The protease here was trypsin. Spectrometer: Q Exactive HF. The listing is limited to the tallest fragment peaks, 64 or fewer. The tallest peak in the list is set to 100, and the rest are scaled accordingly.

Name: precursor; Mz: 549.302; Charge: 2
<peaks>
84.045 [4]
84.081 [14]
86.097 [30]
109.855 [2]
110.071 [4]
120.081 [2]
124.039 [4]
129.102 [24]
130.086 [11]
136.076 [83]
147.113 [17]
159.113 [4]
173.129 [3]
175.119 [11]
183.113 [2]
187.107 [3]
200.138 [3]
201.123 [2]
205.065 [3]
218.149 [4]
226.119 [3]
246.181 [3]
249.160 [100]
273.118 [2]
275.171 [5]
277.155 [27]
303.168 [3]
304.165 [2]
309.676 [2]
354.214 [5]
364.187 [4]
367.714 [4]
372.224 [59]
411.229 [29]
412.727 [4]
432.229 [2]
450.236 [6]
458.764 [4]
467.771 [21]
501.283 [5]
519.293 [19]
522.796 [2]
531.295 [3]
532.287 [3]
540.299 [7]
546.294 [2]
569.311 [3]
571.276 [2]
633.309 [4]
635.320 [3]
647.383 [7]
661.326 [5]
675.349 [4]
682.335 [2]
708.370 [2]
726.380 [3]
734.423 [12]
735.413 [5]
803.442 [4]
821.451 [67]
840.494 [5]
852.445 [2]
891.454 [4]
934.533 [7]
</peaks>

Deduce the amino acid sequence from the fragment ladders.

For the precursor at m/z 549.302 in charge state 2+, the neutral mass is 1096.589 Da.

y ladder as read from the C-terminus, with water plus a proton (19.018) as the base:
y1 147.113: +128.095 = K
y2 218.149: +71.036 = A
y3 275.171: +57.022 = G
y4 372.224: +97.053 = P
y5 519.293: +147.069 = F
y6 647.383: +128.090 = K
y7 734.423: +87.040 = S
y8 821.451: +87.028 = S
y9 934.533: +113.082 = L/I
Last y ion to MH+: 163.06 = Y

With a proton (1.007) as the starting point, the b ladder from the N-terminus reads:
b2 277.155: +276.148 = possibly L/I + Y (order not shown)
b3 364.187: +87.032 = S
b(n) 726.380: +362.193 = an unread stretch

The peptide in the match is YLSSKFPGAK, at 1096.592 Da by calculation. The steps do not tell L from I, so the letters chosen there are not shown by the ladders.

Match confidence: 99%
Identified fragments: 147.113 y1 | 218.149 y2 | 275.171 y3 | 372.224 y4 | 519.293 y5 | 647.383 y6 | 734.423 y7 | 367.714 y7++ | 821.451 y8 | 411.229 y8++ | 934.533 y9 | 467.771 y9++ | 277.155 b2 | 364.187 b3 | 726.380 b6 | 129.102 y1-H2O | 130.086 y1-NH3 | 200.138 y2-H2O | 201.123 y2-NH3 | 354.214 y4-H2O | 803.442 y8-H2O | 458.764 y9-H2O++ | 708.370 b6-H2O | 249.160 a2 | 540.299 prec-H2O++ | 226.119 int PGA | 303.168 int SSK | 450.236 int SSKF | 84.081 imm. K-NH3 | 86.097 imm. L/I | 120.081 imm. F | 136.076 imm. Y